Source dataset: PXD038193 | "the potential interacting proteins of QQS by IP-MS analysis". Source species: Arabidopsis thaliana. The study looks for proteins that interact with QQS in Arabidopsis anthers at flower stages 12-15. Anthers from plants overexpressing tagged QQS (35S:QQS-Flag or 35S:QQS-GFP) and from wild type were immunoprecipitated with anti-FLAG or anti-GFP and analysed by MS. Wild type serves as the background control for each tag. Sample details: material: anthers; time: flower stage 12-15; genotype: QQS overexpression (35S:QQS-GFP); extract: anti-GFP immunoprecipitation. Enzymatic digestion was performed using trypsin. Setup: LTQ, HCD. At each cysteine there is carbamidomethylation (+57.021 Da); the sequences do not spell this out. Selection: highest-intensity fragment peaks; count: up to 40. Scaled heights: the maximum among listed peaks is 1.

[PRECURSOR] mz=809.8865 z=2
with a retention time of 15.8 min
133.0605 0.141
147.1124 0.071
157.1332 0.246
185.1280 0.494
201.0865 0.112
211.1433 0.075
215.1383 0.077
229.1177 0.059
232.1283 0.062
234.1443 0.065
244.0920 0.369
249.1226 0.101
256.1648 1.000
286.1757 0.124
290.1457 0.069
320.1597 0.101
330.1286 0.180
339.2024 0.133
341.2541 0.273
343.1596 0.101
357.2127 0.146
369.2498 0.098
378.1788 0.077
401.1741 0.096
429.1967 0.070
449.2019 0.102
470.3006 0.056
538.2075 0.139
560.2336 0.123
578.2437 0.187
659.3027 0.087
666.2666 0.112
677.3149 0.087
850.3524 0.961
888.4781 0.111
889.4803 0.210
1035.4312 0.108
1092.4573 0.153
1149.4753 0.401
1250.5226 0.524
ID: LAAITGGGQPSGACCAK
Posterior probability: 99%
Modifications: only the fixed ones; Chemical formula: C65H111N21O23S2; Backbone bonds with an ion: 11 of 16; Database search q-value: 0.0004; Species: Arabidopsis thaliana; Cleavage: one end was not made by the enzyme; Stretches of unproven order: L1-A2, G8-Q9, P10-S11, G12-A13, C15-A16
Annotation: y1 (147.1124), a2 (157.1332), b2 (185.1280), internal-IT (215.1383), b3 (256.1648), internal-AIT (286.1757), a4 (341.2541), internal-AAIT (357.2127), b4 (369.2498), y3 (378.1788), b5 (470.3006), y4 (538.2075), y6 (666.2666), y8 (850.3524), y10 (1035.4312), y11 (1092.4573), y12 (1149.4753), y13 (1250.5226)